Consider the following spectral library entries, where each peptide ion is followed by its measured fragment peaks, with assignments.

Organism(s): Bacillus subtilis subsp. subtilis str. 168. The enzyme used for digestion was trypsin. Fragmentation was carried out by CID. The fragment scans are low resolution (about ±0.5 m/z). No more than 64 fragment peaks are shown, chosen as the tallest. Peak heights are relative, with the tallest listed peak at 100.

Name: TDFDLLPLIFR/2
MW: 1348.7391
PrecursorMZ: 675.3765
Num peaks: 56
217.1 2
263.1 1
322.2 8 y2
364.1 1
376.3 3
427.4 1
434.3 1
435.4 3 y3
443.2 1
461.3 3 b4-H2O
479.2 6 b4
489.5 3
491.3 1
522.4 1
529.3 1
546.4 2
547.4 3
548.4 2
554.1 3
556.3 2
560.5 2
561.8 2
564.4 3 a5
567.5 4 y9²⁺
572.6 1
574.2 10 b5-H2O
592.3 18 b5
593.0 1
604.4 3
611.0 2
618.5 5
619.4 1
625.7 2
630.6 1
639.3 2
640.0 2
645.5 100 y5
657.6 4
659.5 2
660.8 4
663.6 1
666.5 4 parent-H2O²⁺
687.4 14 b6-H2O
705.4 44 b6
758.6 46 y6
778.5 1
802.6 2
811.0 1
871.7 11 y7
915.6 1 b8
986.7 11 y8
1002.8 1
1028.7 6 b9
1101.9 1
1133.8 9 y9
1140.8 1
Match confidence: very high

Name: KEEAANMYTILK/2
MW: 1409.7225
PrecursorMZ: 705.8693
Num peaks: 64
234.1 16
240.2 11 b2-H2O
241.1 11
259.1 10
260.3 15 y2
328.1 12
344.3 12
345.3 34
346.2 12
363.3 24
373.3 10 y3
473.3 23
474.3 55 y4
492.3 57
493.4 11
502.3 8
510.7 9
516.4 8
519.6 14
520.7 8
524.3 13
529.4 15 b5
560.3 17
567.9 16
576.6 9
581.5 9
592.6 10
605.4 12
617.8 8
626.5 9 b6-NH3
637.5 22 y5
638.5 11 y5 M+1
653.5 10
662.4 42
675.4 9
683.8 17
688.3 100
689.3 19
696.8 32 parent-H2O²⁺
697.6 79
768.6 22 y6
774.4 11 b7
882.6 57 y7
883.6 8 y7 M+1
937.6 16 b8
953.6 53 y8
954.5 11 y8 M+1
1003.5 8
1020.6 19 b9-H2O
1024.8 43 y9
1025.7 14 y9 M+1
1038.7 20 b9
1039.5 11 b9 M+1
1133.8 12 b10-H2O
1136.7 10
1151.7 58 b10
1152.7 19 b10 M+1
1153.8 80 y10
1154.8 33 y10 M+1
1247.9 10
1264.8 46 b11
1265.8 24 b11 M+1
1282.8 91 y11
1283.9 45 y11 M+1
Match confidence: very high

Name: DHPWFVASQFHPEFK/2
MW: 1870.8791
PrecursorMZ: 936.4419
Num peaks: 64
294.1 6 y2
409.1 4
431.3 7
520.2 38 y4
521.3 9 y4 M+1
522.2 7
532.5 4
635.3 4
639.4 6 y5-H2O
653.5 4
657.4 8 y5
683.3 9 b5
782.4 14 b6
783.4 6 b6 M+1
790.1 5
801.6 7
804.5 8 y6
810.7 100 y13²⁺
811.5 7
845.5 4
853.6 8 b7
854.4 5 b7 M+1
863.6 13 b14²⁺
869.8 15
870.5 18
872.4 5
879.2 48 y14²⁺
892.5 6
915.5 5 y7-NH3
918.7 25
919.6 9
927.6 30 parent-H2O²⁺
967.8 6
1004.6 5
1005.6 4
1019.5 17 y8
1020.6 6 y8 M+1
1072.6 4 y9-H2O
1090.6 30 y9
1091.6 13 y9 M+1
1100.6 13
1101.7 5
1105.7 4
1138.5 4
1162.7 6
1169.7 4
1174.9 6
1189.7 18 y10
1190.7 6 y10 M+1
1215.6 11 b10
1216.7 4 b10 M+1
1219.7 21
1220.7 9
1332.8 9
1333.8 6
1334.7 5
1336.8 18 y11
1337.7 7 y11 M+1
1352.7 34 b11
1353.7 22 b11 M+1
1522.8 9 y12
1523.7 5 y12 M+1
1619.8 29 y13
1620.9 25 y13 M+1
Match confidence: high

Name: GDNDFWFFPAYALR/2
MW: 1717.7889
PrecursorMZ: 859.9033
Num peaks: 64
359.1 5
377.1 6
486.3 5
504.2 6
514.3 4
522.4 5 y4
529.4 6
530.4 3
531.4 5 b5-H2O
532.3 5
549.2 14 b5
553.3 4
556.2 3
563.3 4
630.4 4
672.3 4
682.6 4
689.4 4
690.5 89 y6
693.3 5
700.4 8
710.5 6
712.4 3
717.3 14 y11²⁺ or b6-H2O
718.4 13
735.4 34 b6
767.7 10
788.7 3
790.6 3
810.4 3
831.4 4
837.6 98 y7
841.5 9
842.5 8
844.7 3
847.5 5
850.8 7
864.5 4 b7-H2O
865.4 4 b7-NH3
882.4 16 b7
928.7 5
929.7 7
930.8 7
973.5 3
984.7 100 y8
994.5 6
1000.3 6
1001.4 7
1011.7 7
1012.6 14 b8-NH3
1021.9 5
1026.8 4
1028.8 5
1029.5 28 b8
1103.5 3
1121.2 3
1130.7 3
1170.8 80 y9
1197.7 4 b10
1232.8 4
1317.9 14 y10
1360.7 8 b11
1430.8 3
1431.9 4 b12
Match confidence: very high

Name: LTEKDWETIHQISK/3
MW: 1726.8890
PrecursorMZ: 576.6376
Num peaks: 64
187.0 12
306.7 15 y5²⁺
413.9 32 y7²⁺
475.3 22 y4
483.3 10
484.3 8
493.4 11
499.3 11
527.5 9
533.2 10
536.2 11
539.1 30
541.4 9
542.4 47
543.1 9
549.8 14 b9-H2O²⁺
551.1 9
553.6 8
554.4 8
555.6 8
558.5 17
559.3 17
562.3 28
562.9 19
564.9 96
567.5 35
570.7 9
587.3 19 b5
612.4 77 y5
613.3 14 y5 M+1
618.5 9
627.2 15
628.1 9
628.9 21 y10²⁺
667.4 8
684.0 8
691.4 18 b11²⁺
693.0 31 y11²⁺
693.9 9
725.6 20 y6
748.2 45 b12²⁺
749.0 21
757.6 100 y12²⁺
758.5 8
773.5 13 b6
782.6 27
791.6 30 b13²⁺
794.4 8
795.4 34
796.5 9
799.2 14
800.3 12
801.2 10
808.2 50 y13²⁺
809.1 8
813.1 91
814.0 18
826.4 28 y7
827.5 13 y7 M+1
902.5 11 b7
965.5 23
966.6 13
985.5 10 b8-H2O
1003.5 12 b8
Match confidence: very high

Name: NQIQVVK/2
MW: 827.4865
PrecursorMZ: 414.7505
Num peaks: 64
130.1 2
132.0 4
147.2 7 y1
175.1 2
184.1 3
209.1 5
212.0 4
215.1 1
225.1 2 b2-H2O
226.1 18 b2-NH3
243.1 34 b2
246.2 7 y2
255.2 1
257.3 2
265.2 2
283.2 3
293.4 3
294.2 2
301.9 1
315.6 1
321.8 1
324.9 5
327.0 4
328.3 1
329.5 3
339.2 2 b3-NH3
340.4 1
345.3 6 y3
348.9 4
356.2 10 b3
357.8 5 y6²⁺
368.2 4
369.2 4
370.1 2
376.9 6
379.1 4
385.3 5
386.3 1
388.7 3
389.3 3
396.4 8
397.5 95
398.2 7
405.5 24 parent-H2O²⁺
406.3 25
443.3 2
473.4 22 y4
484.4 2 b4
535.3 7
536.4 2
549.1 3
566.4 2 b5-NH3
567.5 3
583.4 6 b5
586.4 100 y5
587.3 3 y5 M+1
617.5 1
648.5 4
665.5 9 b6-NH3
682.4 19 b6
683.4 1 b6 M+1
697.7 1
714.5 2
724.4 10
Match confidence: very high